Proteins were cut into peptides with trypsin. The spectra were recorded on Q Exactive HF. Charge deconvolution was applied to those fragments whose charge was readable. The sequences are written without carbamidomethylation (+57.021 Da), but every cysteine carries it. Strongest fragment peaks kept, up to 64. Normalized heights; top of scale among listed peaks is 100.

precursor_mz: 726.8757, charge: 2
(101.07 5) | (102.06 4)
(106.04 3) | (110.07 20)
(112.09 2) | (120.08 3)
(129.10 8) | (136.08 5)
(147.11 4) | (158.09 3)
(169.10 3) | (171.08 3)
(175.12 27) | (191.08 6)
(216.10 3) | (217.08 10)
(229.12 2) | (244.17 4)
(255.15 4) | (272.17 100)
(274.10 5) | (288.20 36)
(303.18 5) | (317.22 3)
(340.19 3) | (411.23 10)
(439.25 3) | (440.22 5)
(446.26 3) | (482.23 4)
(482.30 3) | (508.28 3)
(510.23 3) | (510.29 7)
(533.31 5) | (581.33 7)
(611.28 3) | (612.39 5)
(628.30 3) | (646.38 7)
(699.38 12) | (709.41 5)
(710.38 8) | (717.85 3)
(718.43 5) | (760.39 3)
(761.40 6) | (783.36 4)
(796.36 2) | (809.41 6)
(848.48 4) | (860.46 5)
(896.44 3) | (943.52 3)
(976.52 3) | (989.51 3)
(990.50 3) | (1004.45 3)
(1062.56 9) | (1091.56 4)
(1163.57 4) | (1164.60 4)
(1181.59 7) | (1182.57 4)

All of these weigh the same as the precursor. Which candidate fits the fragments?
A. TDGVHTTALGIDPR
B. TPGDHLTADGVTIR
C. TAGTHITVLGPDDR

TDGVHTTALGIDPR, labeled A. Compare the matched b and y ions: 10 for A, 2 for B and 1 for C.

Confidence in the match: 99%
Peaks accounted for:
110.07 imm H
112.09 imm R-NH3
158.09 y1-NH3
175.12 y1
217.08 b2
229.12 ID internal
255.15 y2-NH3
272.17 y2
274.10 b3
482.23 a5
510.23 b5
581.33 y11-H2O 2+
611.28 b6
783.36 b8
896.44 b9
943.52 y9
1062.56 y10-H2O
1163.57 b12-H2O
1181.59 b12